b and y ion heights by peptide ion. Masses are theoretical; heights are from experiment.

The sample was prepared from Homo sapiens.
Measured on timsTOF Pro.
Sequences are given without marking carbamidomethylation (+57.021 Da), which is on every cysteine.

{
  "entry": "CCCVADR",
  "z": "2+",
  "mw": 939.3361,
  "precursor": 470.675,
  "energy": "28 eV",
  "ms2": [[290.146,48,"y2"],[321.069,90,"b2"],[361.183,65,"y3"],[460.251,100,"y4"],[481.099,36,"b3"],[620.282,55,"y5"],[780.313,44,"y6"]]
}

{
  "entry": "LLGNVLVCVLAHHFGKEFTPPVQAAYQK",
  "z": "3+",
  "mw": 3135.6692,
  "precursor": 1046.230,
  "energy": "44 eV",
  "ms2": [[284.197,75,"b3"],[438.235,73,"y3"],[509.272,38,"y4"],[580.309,62,"y5"],[610.392,82,"b6"],[708.367,8,"y6"],[709.461,69,"b7"],[879.995,100,"b16++"],[904.489,47,"y8"],[993.005,8,"y17++"],[1001.541,47,"y9"],[1028.524,60,"y18++"],[1134.600,75,"y20++"],[1214.615,55,"y21++"],[1320.691,52,"y23++"]]
}

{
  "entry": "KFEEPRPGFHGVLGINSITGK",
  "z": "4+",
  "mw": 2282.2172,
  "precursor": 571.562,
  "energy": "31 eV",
  "ms2": [[305.182,100,"y3"],[505.298,40,"y5"],[534.256,31,"b4"],[544.780,43,"b9++"],[613.309,46,"b10++"],[619.341,39,"y6"],[631.309,18,"b5"],[641.820,90,"b11++"],[776.407,53,"b14++"],[789.446,92,"y8"],[902.531,58,"y9"],[1058.620,35,"y11"]]
}

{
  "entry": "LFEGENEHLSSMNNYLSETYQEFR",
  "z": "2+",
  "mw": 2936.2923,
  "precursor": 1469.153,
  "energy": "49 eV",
  "ms2": [[447.224,100,"b4"],[579.289,95,"y4"],[843.400,75,"y6"],[956.411,35,"b8"],[1069.495,67,"b9"],[1374.599,50,"b12"]]
}

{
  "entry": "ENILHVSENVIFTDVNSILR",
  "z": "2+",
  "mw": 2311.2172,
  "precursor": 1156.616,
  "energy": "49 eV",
  "ms2": [[607.320,100,"b5"],[701.430,66,"y6"],[706.388,93,"b6"],[816.457,66,"y7"],[1036.506,41,"b9"],[1135.574,67,"b10"],[1248.658,38,"b11"]]
}

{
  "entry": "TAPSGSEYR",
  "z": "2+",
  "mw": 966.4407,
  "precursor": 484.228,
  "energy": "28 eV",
  "ms2": [[338.182,100,"y2"],[357.177,74,"b4"],[414.198,61,"b5"],[611.278,72,"y5"],[698.310,90,"y6"],[793.336,31,"b8"],[795.363,49,"y7"]]
}

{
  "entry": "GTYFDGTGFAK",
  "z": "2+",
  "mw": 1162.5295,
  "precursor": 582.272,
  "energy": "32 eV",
  "ms2": [[365.218,26,"y3"],[422.240,39,"y4"],[523.287,19,"y5"],[580.309,56,"y6"],[695.336,100,"y7"],[842.404,33,"y8"],[1005.468,16,"y9"]]
}